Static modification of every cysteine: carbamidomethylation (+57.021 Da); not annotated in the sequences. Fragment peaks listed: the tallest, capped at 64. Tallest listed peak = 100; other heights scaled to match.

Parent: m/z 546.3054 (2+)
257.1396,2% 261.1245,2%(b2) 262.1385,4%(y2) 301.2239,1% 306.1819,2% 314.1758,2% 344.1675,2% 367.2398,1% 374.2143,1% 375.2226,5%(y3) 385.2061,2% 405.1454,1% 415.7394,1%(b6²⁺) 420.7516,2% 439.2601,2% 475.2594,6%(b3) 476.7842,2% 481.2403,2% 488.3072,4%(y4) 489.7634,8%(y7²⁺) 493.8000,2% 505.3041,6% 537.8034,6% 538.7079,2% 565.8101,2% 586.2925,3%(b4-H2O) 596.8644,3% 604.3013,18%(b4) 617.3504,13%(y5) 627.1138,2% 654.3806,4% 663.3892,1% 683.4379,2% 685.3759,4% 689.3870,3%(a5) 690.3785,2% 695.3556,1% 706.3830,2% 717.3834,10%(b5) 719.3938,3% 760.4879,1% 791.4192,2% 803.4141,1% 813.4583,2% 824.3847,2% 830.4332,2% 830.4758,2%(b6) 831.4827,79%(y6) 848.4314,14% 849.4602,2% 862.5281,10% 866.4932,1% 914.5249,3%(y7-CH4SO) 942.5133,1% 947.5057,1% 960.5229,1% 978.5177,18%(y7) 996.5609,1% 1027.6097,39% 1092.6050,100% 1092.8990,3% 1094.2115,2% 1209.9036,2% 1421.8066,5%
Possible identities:
1. LM[+15.9949]K[+86.0368]EILDK: 90%
Theoretical neutral mass: 1090.5944 Da
Explained intensity: 41%
Bond coverage: 6 of 7
Precursor neutral mass: 1090.596 Da
Residues whose order the peaks leave open: D7-K8

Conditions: Sampled organism(s): Mus musculus. Experimental condition: material: kidney. The peptides result from digestion with trypsin. MS/MS acquired on timsTOF Pro. Processing: isotope clusters collapsed and converted to charge 1; other peaks left as measured.